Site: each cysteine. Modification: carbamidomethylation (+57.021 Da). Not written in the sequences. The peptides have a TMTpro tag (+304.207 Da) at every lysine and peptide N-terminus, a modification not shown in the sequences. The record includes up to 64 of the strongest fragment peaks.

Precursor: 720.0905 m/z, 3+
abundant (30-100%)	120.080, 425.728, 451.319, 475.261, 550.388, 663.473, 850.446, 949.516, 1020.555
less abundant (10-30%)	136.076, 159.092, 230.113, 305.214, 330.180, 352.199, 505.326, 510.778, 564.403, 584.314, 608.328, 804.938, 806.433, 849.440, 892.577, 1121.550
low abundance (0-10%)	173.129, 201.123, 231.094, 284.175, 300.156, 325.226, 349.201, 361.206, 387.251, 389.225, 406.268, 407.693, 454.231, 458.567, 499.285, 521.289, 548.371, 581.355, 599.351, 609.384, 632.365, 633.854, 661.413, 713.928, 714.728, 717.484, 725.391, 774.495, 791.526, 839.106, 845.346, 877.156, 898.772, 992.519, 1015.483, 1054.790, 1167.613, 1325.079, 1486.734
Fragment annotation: 120.080 (Imm-F); 173.129 (SL-CO internal); 201.123 (SL internal); 230.113 (TQ internal); 300.156 (EVA internal); 305.214 (intact tag); 451.319 (y1); 521.289 (b2); 550.388 (y2); 663.473 (y3); 791.526 (y4); 850.446 (b5); 892.577 (y5); 949.516 (b6); 1020.555 (b7); 1167.613 (b8)
Top hit: SESLEVAFVTQLVK
Confidence: confident
Lower-ranked matches: none close
Formula: C86[13C]14H166N18[15N]4O29 | Theoretical neutral mass: 2157.2542 Da | Precursor error: -2.1 ppm | Share of listed intensity explained: 50% | Bond coverage: 10 of 13 | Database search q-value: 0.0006 | Protein match: Microtubule-associated serine/threonine-protein kinase 1 (MAST1, Q9Y2H9)

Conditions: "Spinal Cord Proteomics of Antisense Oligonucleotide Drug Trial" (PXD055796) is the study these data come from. The sample was prepared from Homo sapiens. Experimental condition: run type: fraction series; material: spinal cord tissue; extract: high-pH reversed-phase peptide fraction; fraction: 06. Protein cleavage by trypsin. Spectra from Orbitrap Astral, fragmentation method HCD.